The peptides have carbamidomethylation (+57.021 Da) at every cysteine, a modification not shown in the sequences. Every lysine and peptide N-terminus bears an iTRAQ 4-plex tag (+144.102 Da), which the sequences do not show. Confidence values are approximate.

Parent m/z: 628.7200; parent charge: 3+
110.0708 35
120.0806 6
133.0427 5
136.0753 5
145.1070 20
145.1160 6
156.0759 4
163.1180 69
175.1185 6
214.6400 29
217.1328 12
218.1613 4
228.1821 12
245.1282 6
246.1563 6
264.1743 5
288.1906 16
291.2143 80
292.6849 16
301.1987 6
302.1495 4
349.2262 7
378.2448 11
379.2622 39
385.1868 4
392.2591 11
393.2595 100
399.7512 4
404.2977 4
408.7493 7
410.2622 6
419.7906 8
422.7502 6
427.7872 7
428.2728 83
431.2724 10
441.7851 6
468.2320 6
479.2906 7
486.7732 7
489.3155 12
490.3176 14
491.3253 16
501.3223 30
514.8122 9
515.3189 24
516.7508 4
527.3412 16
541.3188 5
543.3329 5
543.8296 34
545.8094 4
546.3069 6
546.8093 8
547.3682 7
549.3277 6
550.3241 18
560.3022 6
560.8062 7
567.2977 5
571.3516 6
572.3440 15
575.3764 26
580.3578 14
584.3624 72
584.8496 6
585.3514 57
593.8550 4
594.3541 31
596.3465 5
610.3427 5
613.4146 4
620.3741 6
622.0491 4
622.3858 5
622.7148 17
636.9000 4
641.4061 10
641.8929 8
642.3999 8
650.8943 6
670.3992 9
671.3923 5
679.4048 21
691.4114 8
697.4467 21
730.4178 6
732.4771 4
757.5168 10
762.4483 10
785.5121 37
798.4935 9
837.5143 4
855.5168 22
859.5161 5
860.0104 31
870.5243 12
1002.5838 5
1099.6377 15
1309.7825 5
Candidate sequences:
#1 TGKPLPFGTLGVHK | very strong, 99%
Mods: only the fixed ones
Molecular formula: C80[13C]9H146N21[15N]3O20
Theoretical neutral mass: 1883.1358 Da
Matched intensity: 61%
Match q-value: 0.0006
Protein match: DNA ligase 3 (LIG3, P49916)
Species: Homo sapiens
Measured neutral mass: 1883.138 Da
Order taken from the database: G2-K3, P4-L5
Peak labels:
ion	m/z
immonium H	110.0708
immonium F	120.0806
y2 2+	214.6400
internal PF-CO	217.1328
a1	218.1613
internal PF	245.1282
b1	246.1563
y3 2+	264.1743
b3 2+	288.1906
y1	291.2143
y4 2+	292.6849
internal PFG	302.1495
y5 2+	349.2262
b5 2+	393.2595
y6 2+	399.7512
y2-H2O	410.2622
y2	428.2728
b6 2+	441.7851
b7 2+	515.3189
y3	527.3412
y9-H2O 2+	541.3188
b8 2+	543.8296
y9 2+	550.3241
b3	575.3764
y4	584.3624
b9-H2O 2+	585.3514
b9 2+	594.3541
precursor-H2O 3+	622.7148
b10-H2O 2+	641.8929
b10-H2O 2+ 13C	642.3999
b10 2+	650.8943
b11-H2O 2+	670.3992
b11 2+	679.4048
y5	697.4467
a5	757.5168
b5	785.5121
y6	798.4935
y7	855.5168
y8	1002.5838
y9	1099.6377
y11	1309.7825

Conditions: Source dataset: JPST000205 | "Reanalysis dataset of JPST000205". The sample was taken from Homo sapiens. The sample: strain: HCT116; material: cells; health: colorectal cancer; itraq mix: metastatic clone (116, 117) vs non-metastatic parent clone (114, 115). Protease: trypsin. Run on LTQ Orbitrap Velos.